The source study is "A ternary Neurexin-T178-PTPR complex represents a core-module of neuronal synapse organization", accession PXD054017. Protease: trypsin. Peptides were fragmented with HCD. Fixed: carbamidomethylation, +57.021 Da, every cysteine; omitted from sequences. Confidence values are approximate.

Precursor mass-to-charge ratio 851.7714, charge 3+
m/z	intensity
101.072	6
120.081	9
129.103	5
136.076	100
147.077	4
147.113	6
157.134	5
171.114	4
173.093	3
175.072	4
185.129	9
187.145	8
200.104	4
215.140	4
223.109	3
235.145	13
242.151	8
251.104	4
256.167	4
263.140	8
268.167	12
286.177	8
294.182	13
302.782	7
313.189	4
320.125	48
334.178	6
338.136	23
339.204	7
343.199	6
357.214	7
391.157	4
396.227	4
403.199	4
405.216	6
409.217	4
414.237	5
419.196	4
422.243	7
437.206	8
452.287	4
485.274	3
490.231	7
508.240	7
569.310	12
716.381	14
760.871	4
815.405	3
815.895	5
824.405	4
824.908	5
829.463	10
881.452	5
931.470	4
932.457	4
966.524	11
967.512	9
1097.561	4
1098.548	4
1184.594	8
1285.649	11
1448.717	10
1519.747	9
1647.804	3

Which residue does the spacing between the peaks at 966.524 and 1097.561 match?
The spacing comes out at 131.037. That corresponds to methionine (M), residue mass 131.040.

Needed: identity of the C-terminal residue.
The residue is lysine (K).

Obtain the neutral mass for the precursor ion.
First m/z − 1.00728, then × 3: 2552.292 Da.

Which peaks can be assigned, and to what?
147.113 is y(1); 294.182 is y(2); 422.243 is y(3); 569.310 is y(4); 716.381 is y(5); 829.463 is y(6); 966.524 is y(7); 1097.561 is y(8); 1184.594 is y(9); 1285.649 is y(10); 1448.717 is y(11); 1519.747 is y(12); 1647.804 is y(13); 824.405 is y(13)^2+; 931.470 is y(15)^2+; 175.072 is b(2); 338.136 is b(3); 437.206 is b(4); 508.240 is b(5); 129.103 is y(1)-H2O; 405.216 is y(3)-NH3; 815.405 is y(13)-H2O^2+; 815.895 is y(13)-NH3^2+; 320.125 is b(3)-H2O; 419.196 is b(4)-H2O; 490.231 is b(5)-H2O; 147.077 is a(2); 157.134 is int. AL-CO; 171.114 is int. VA; 173.093 is int. AT; 185.129 is int. AL; 187.145 is int. TL-CO; 200.104 is int. QA; 215.140 is int. TL; 223.109 is int. SY-CO; 235.145 is int. YV-CO; 242.151 is int. LQ; 251.104 is int. SY; 256.167 is int. ALA; 263.140 is int. YV; 268.167 is int. LAT-H2O; 286.177 is int. LAT; 313.189 is int. LQA; 334.178 is int. YVA; 343.199 is int. TLQ; 357.214 is int. ALAT; 414.237 is int. ATLQ; 101.072 is imm(Q); 120.081 is imm(F); 136.076 is imm(Y); 824.908 is y(13)^2+ 13C

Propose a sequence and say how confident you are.
SSYVALATLQAYTSMHLFFQFK - very high

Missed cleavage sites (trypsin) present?
Missed cleavages: none.

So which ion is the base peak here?
m/z 136.076 is due to imm(Y), that is, the immonium ion of tyrosine.

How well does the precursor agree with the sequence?
Theory gives m/z 851.7664; the error is then +5.9 ppm.